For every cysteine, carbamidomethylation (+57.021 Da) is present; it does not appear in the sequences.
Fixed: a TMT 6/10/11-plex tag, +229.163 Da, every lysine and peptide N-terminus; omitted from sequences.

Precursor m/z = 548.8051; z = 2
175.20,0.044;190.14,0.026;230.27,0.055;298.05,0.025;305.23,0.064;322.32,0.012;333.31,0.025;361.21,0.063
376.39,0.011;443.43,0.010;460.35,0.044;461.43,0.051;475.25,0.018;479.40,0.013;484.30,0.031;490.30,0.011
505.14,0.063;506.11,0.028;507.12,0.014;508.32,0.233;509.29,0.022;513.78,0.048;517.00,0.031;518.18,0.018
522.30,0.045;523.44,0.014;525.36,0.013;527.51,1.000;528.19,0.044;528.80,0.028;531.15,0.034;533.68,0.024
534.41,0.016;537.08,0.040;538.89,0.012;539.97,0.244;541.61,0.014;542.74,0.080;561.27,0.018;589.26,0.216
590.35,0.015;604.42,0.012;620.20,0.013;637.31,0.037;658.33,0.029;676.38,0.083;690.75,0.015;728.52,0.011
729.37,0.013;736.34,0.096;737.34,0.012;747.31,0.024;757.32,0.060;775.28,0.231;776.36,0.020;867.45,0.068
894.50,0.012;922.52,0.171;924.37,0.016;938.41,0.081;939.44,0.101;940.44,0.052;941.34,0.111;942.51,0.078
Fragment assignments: 175.20 = y1 +R, 508.32 = y4 +SVF, 637.31 = y5 +E, 736.34 = y6 +V, 361.21 = b1 +M, 460.35 = b2 +V, 589.26 = b3 +E, 676.38 = b4 +S, 775.28 = b5 +V, 922.52 = b6 +F, 305.23 = y2-NH3, 658.33 = b4-H2O, 333.31 = a1, 539.97 = parent-H2O^2+, 509.29 = y4 iso1, 590.35 = b3 iso1, 737.34 = y6 iso1, 776.36 = b5 iso1
Interpretation: MVESVFR
Estimated confidence: 0.99
Mods: only the fixed ones; Chemical formula: C46[13C]4H82N11[15N]O13S; Precursor neutral mass: 1095.596 Da; Order not shown by the fragments: none

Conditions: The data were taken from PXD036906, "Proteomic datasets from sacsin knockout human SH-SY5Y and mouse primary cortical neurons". Biological source: Mus musculus. Lysates acetone precipitated, reduced, alkylated, trypsin digested, TMT labelled and mixed, high pH reversed-phase fractionated into 24 concatenated fractions; nanoLC C18 on Orbitrap Fusion Lumos in SPS-MS3 mode. The sample was digested using trypsin. Peptides were fragmented with CID. Fragment m/z values are accurate only to about 0.5.